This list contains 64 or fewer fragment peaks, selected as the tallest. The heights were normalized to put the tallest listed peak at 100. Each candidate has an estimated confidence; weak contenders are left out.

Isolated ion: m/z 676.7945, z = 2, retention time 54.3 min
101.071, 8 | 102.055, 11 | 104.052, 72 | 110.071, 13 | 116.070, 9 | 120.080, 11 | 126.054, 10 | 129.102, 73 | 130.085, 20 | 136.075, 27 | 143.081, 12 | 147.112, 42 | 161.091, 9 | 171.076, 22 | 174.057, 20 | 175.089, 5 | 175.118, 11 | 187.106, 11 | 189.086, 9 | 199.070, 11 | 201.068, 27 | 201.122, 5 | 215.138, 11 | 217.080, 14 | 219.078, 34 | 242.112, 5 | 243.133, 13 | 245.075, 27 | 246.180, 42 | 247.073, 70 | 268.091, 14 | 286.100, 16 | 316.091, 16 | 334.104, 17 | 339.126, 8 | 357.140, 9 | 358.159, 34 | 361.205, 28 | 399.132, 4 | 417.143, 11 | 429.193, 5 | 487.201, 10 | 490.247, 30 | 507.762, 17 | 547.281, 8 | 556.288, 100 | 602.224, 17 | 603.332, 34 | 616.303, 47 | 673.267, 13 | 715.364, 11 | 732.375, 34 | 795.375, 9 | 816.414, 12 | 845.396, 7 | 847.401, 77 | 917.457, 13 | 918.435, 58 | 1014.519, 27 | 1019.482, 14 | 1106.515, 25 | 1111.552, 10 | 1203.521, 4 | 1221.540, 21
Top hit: MDSTAN(+0.98)EIEDVK [firm, 99%]
PTMs: deamidation on N6; Calculated mass: 1351.5813 Da; Bonds covered: 11 of 11; From protein: Protein disulfide-isomerase (MEDL_49254, A0A8S3TYR7); Position in protein: 421-432; Organism: Mytilus edulis; Measured neutral mass: 1351.574 Da
Interpreted peaks:
101.071, 8 (?) | 102.055, 11 (immonium E) | 104.052, 72 (immonium M) | 110.071, 13 (?) | 116.070, 9 (?) | 120.080, 11 (?) | 126.054, 10 (?) | 129.102, 73 (y1-H2O) | 130.085, 20 (y1-NH3) | 136.075, 27 (?) | 143.081, 12 (?) | 147.112, 42 (y1) | 161.091, 9 (internal ST-CO) | 171.076, 22 (internal ST-H2O) | 174.057, 20 (?) | 175.089, 5 (?) | 175.118, 11 (?) | 187.106, 11 (?) | 189.086, 9 (internal ST) | 199.070, 11 (?) | 201.068, 27 (?) | 201.122, 5 (?) | 215.138, 11 (internal EI-CO) | 217.080, 14 (internal N(+0.98)E-CO) | 219.078, 34 (a2) | 242.112, 5 (?) | 243.133, 13 (internal EI) | 245.075, 27 (internal N(+0.98)E) | 246.180, 42 (y2) | 247.073, 70 (b2) | 268.091, 14 (?) | 286.100, 16 (?) | 316.091, 16 (b3-H2O) | 334.104, 17 (b3) | 339.126, 8 (?) | 357.140, 9 (?) | 358.159, 34 (internal N(+0.98)EI) | 361.205, 28 (y3) | 399.132, 4 (?) | 417.143, 11 (b4-H2O) | 429.193, 5 (internal AN(+0.98)EI) | 487.201, 10 (internal N(+0.98)EIE) | 490.247, 30 (y4) | 507.762, 17 (?) | 547.281, 8 (?) | 556.288, 100 (?) | 602.224, 17 (?) | 603.332, 34 (y5) | 616.303, 47 (?) | 673.267, 13 (?) | 715.364, 11 (?) | 732.375, 34 (y6) | 795.375, 9 (?) | 816.414, 12 (?) | 845.396, 7 (?) | 847.401, 77 (y7) | 917.457, 13 (?) | 918.435, 58 (y8) | 1014.519, 27 (?) | 1019.482, 14 (y9) | 1106.515, 25 (y10) | 1111.552, 10 (?) | 1203.521, 4 (y11-H2O) | 1221.540, 21 (y11)

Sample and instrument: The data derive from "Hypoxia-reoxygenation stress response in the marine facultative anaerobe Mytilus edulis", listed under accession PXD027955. The sample was obtained from Mytilus edulis. Conditions of this sample: material: digestive gland mitochondria; extract: phosphoprotein enrichment; treatment: normoxic control. Peptides were produced with trypsin as the protease. Instrument used: Q Exactive.